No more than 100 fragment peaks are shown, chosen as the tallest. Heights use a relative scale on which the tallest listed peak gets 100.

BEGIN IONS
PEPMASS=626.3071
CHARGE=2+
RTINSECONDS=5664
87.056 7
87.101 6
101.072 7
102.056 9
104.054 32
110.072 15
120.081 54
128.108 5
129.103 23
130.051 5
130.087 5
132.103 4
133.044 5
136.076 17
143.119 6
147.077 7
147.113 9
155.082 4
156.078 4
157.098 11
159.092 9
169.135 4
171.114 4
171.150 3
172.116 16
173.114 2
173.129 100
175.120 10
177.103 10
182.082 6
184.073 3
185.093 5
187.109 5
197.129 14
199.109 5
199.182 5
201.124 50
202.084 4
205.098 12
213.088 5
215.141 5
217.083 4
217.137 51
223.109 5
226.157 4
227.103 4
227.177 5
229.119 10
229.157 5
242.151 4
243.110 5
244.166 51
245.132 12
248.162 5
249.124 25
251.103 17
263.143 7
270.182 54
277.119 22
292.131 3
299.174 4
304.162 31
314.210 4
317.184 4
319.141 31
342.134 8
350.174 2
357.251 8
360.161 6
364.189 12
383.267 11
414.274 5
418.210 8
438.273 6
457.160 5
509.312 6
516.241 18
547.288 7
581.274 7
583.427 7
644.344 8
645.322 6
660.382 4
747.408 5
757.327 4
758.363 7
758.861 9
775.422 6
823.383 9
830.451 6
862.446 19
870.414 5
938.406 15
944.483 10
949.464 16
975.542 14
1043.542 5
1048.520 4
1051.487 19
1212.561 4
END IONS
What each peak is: 87.056 is immonium N | 101.072 is immonium Q | 110.072 is immonium H | 136.076 is immonium Y | 173.129 is a2 | 182.082 is y1 | 201.124 is b2 | 314.210 is b3 | 319.141 is y2 | 418.210 is y3 | 581.274 is y4 | 823.383 is y6 | 938.406 is y7 | 1051.487 is y8
Proposed peptide: SILDNQYVHY
Estimated confidence: 0.99
Alternative assignments: none
Modifications: none; Molecular formula: C57H82N14O18; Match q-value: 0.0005; Measured neutral mass: 1250.600 Da; Order not fixed by the main ion series: S1-I2, N5-Q6

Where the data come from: Species: Nematostella vectensis. The digest was prepared with trypsin. Fragment spectra were generated by HCD and measured on Q Exactive.